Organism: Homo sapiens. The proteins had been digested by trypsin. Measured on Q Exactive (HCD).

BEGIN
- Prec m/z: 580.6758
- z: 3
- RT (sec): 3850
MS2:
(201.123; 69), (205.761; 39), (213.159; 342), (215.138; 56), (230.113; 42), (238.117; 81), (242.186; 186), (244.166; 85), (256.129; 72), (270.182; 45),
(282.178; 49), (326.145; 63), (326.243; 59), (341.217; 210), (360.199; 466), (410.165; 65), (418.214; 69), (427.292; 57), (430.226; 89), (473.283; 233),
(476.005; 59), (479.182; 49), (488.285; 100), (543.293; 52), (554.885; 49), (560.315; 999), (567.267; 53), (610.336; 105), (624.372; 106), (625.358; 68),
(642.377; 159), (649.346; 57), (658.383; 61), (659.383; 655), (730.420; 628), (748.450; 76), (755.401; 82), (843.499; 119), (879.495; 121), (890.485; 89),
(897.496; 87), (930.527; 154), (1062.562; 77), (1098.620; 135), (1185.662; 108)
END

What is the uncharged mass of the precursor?
1739.006 Da [(m/z − 1.00728) × 3].

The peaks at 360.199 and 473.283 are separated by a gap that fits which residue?
The difference is 113.084, which corresponds to leucine or isoleucine (L/I), residue mass 113.084.

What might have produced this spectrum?
* IVLTQSPASLAVSLGQR 99%

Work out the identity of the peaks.
201.123: int(SL), 213.159: b2, 215.138: int(LT), 230.113: int(TQ), 238.117: int(SPA-H2O), 256.129: int(SPA), 326.243: b3, 360.199: y3, 427.292: b4, 430.226: int(LTQS), 473.283: y4, 543.293: y5-NH3, 560.315: y5, 624.372: b6-H2O, 625.358: b6-NH3, 642.377: b6, 659.383: y6, 730.420: y7, 843.499: y8, 879.495: b9-H2O, 897.496: b9, 930.527: y9, 1098.620: y11, 1185.662: y12

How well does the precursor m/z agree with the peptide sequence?
Using the theoretical m/z of 580.6720, one obtains an error of +6.6 ppm.

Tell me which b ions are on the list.
b2, b3, b4, b6 and b9.

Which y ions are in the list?
y3, y4, y5, y6, y7, y8, y9, y11 and y12.